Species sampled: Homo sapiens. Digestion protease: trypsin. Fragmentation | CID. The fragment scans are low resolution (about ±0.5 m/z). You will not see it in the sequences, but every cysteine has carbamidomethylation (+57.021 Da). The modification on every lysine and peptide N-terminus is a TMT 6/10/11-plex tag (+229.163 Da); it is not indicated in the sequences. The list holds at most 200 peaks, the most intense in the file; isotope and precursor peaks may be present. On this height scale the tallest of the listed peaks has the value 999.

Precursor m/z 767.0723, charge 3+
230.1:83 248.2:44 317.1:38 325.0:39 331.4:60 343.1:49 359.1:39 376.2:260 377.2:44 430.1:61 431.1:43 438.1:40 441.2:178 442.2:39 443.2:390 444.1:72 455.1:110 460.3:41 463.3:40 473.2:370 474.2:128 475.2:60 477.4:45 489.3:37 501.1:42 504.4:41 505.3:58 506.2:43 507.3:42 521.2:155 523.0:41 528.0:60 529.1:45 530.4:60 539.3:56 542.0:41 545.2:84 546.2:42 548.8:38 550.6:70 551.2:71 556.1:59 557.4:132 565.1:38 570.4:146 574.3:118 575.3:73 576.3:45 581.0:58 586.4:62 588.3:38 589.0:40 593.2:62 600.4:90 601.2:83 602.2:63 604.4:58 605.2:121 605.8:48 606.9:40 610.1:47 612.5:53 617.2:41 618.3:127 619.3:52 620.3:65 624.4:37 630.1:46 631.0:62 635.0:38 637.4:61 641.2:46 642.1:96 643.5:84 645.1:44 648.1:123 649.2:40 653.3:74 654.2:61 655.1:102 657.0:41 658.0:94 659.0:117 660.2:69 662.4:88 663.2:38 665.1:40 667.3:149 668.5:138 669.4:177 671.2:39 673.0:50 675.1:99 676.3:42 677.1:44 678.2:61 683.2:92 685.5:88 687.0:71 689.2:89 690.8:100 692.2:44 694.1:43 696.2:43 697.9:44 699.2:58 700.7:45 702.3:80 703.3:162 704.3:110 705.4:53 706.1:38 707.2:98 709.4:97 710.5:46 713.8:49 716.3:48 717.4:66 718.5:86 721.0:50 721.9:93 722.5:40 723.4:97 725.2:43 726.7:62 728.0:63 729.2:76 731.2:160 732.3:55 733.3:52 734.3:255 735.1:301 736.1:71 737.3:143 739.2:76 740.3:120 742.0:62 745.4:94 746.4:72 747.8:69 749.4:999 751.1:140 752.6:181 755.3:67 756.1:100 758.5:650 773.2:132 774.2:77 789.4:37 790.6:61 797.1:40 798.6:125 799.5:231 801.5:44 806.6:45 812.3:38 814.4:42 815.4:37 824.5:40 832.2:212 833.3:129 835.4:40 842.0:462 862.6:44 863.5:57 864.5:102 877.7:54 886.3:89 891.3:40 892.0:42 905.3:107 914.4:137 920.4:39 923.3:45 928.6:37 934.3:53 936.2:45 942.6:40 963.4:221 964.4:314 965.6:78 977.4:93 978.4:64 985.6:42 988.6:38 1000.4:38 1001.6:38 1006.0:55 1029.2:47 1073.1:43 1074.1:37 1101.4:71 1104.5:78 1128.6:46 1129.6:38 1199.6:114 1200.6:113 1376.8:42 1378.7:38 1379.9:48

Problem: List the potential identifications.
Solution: SVELDLNQAHMEETPK (prob. 99%)

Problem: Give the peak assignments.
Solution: y1 376.2, y2 473.2, y3 574.3, y4 703.3, y5 832.2, y6 963.4, y10++ 707.2, b1 317.1, b3 545.2, b5 773.2, b6 886.3, b7 1000.4, b8 1128.6, b9 1199.6, b9++ 600.4, b11++ 734.3, a5 745.4, y1 13C 377.2, y2 13C 474.2, b5 13C 774.2, y5 13C 833.3, b8 13C 1129.6

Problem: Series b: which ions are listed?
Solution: b1, b3, b5, b6, b7, b8, b9 and b11.